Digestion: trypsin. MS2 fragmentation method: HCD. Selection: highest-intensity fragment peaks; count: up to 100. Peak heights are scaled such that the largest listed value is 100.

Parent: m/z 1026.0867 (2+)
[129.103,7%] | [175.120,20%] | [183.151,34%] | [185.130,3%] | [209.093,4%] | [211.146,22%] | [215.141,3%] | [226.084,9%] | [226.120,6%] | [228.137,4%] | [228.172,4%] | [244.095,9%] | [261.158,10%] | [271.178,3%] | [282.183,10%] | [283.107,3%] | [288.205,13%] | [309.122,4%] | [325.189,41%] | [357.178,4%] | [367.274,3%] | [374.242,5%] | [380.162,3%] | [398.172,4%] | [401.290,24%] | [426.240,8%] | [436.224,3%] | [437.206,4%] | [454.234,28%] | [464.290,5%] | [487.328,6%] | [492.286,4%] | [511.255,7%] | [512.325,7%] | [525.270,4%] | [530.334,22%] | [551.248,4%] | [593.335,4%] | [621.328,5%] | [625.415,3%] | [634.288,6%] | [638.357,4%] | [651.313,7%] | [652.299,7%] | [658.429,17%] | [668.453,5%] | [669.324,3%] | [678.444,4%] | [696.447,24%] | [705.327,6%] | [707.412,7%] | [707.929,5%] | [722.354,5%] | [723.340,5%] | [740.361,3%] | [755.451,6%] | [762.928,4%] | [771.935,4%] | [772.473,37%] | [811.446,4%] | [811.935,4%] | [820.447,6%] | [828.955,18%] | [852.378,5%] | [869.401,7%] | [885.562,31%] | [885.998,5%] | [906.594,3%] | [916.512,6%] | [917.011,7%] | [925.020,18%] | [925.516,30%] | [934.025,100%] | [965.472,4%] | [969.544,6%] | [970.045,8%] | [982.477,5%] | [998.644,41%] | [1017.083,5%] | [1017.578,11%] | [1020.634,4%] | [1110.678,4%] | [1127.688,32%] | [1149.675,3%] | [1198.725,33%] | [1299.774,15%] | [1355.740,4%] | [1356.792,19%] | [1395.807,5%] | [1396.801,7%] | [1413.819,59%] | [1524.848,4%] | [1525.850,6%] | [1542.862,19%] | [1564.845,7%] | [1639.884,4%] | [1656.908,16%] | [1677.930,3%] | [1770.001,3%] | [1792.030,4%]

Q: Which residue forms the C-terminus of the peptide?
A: Residue: arginine (R).

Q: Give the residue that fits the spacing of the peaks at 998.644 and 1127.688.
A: The residue matching the gap of 129.044 is glutamate (E), residue mass 129.043.

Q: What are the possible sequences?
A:
1. LAPLNEGGTAELLNKEILR [firm]

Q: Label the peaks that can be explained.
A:
y1 175.120
y2 288.205
y3 401.290
y4 530.334
y5 658.429
y6 772.473
y7 885.562
y8 998.644
y9 1127.688
y10 1198.725
y11 1299.774
y12 1356.792
y13 1413.819
y13^2+ 707.412
y14 1542.862
y14^2+ 771.935
y15 1656.908
y15^2+ 828.955
y16 1770.001
y17^2+ 934.025
y18^2+ 969.544
b2 185.130
b3 282.183
b6 638.357
y2-NH3 271.178
y4-H2O 512.325
y6-NH3 755.451
y13-H2O 1395.807
y13-NH3 1396.801
y14-H2O 1524.848
y14-H2O^2+ 762.928
y15-NH3 1639.884
y15-NH3^2+ 820.447
y17-H2O^2+ 925.020
y17-NH3^2+ 925.516
b5-NH3 492.286
b6-NH3 621.328
p-H2O^2+ 1017.083
p-NH3^2+ 1017.578
internal-PL-CO 183.151
internal-PL 211.146
internal-NE-H2O 226.084
internal-LN 228.137
internal-NE 244.095
internal-PLN 325.189
internal-LNE 357.178
internal-PLNE 454.234
internal-PLNEG 511.255
y18^2+ isotope 970.045
y14-H2O isotope 1525.850

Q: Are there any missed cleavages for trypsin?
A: Missed sites: 1, after K15.

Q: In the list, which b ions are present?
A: b2, b3 and b6.

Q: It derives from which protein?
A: Leucine zipper transcription factor-like protein 1 (LZTFL1, Q9NQ48), residues 138 to 156.

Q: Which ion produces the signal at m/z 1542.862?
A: m/z: 1542.862 | Ion: y14 | Description: the last 14 residues (EGGTAELLNKEILR), charge 1+